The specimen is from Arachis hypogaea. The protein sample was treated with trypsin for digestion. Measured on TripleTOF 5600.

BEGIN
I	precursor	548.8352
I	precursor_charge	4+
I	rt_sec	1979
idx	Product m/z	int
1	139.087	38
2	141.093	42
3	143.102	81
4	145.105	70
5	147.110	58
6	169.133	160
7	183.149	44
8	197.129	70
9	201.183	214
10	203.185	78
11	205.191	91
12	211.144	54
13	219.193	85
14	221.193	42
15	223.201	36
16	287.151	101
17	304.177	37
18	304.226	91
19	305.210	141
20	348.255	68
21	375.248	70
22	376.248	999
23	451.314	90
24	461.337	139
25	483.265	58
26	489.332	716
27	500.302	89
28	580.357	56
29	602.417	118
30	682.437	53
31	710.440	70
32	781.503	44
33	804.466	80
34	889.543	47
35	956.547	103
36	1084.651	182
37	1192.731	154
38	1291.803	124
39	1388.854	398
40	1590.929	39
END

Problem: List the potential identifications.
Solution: [iTRAQ8plex]-ALLSDPVFRPLVEK[iTRAQ8plex] (confident)

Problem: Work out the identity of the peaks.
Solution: {"int PV-28": 169.13, "int PL-28": 183.15, "int PV": 197.13, "int PL": 211.14, "int FR": 304.18, "cleaved tag": 305.21, "a1": 348.26, "b1": 376.25, "y1": 451.31, "a2": 461.34, "b2": 489.33, "y2": 580.36, "b3": 602.42, "b5": 804.47, "y7": 1192.73, "y8": 1291.80, "y9": 1388.85, "y11": 1590.93}

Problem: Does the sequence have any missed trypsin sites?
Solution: Missed sites: 0.

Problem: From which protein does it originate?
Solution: L-ascorbate peroxidase (Ahy_A03g016822, A0A445E4E5), residues 210 to 223 (other genes whose proteins hold it: 2).